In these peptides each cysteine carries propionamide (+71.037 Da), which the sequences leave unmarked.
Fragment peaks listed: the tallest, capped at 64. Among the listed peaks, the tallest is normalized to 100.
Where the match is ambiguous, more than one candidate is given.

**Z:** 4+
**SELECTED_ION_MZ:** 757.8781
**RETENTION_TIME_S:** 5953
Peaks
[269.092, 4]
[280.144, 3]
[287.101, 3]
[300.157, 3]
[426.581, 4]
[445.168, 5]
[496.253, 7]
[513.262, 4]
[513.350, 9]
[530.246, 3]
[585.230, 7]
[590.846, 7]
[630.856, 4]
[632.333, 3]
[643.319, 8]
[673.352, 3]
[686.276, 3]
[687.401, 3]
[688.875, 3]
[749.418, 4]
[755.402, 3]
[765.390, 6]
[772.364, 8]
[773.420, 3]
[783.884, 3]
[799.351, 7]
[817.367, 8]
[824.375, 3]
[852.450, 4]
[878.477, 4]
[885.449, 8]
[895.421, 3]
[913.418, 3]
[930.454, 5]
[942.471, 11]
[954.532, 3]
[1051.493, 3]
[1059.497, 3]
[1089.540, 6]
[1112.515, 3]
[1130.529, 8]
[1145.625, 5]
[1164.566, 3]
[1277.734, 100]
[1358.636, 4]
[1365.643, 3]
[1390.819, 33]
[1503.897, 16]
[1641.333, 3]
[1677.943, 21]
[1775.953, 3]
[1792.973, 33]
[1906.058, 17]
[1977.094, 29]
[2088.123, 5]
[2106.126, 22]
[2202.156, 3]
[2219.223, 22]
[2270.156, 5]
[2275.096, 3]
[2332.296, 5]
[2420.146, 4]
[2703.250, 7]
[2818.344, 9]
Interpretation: VLLDAVCNHLNLVEGDYFGLEFPDHK
Probability correct: 90%
Lower-ranked matches: none close
Modifications: only the fixed ones; Chemical formula: C138H206N34O41S; Error: +1.1 ppm; Explained intensity: 11%; Protein match: FERM, ARHGEF and pleckstrin domain-containing protein 1 (FARP1, Q9Y4F1); Location: 64-89; Precursor neutral mass: 3027.483 Da
What each peak is: 496.253 [y4]; 632.333 [b11 2+]; 643.319 [y5]; 688.875 [b12 2+]; 772.364 [y6]; 885.449 [y7]; 942.471 [y8]; 1089.540 [y9]; 2703.250 [y23]

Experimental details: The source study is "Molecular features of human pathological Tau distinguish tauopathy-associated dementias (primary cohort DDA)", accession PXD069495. Taxonomy: Homo sapiens. Experimental condition: material: cerebral cortex; clinical group: chronic traumatic encephalopathy; extract: sarkosyl-insoluble fraction. Protease: trypsin. What were the spectra measured on? timsTOF Pro.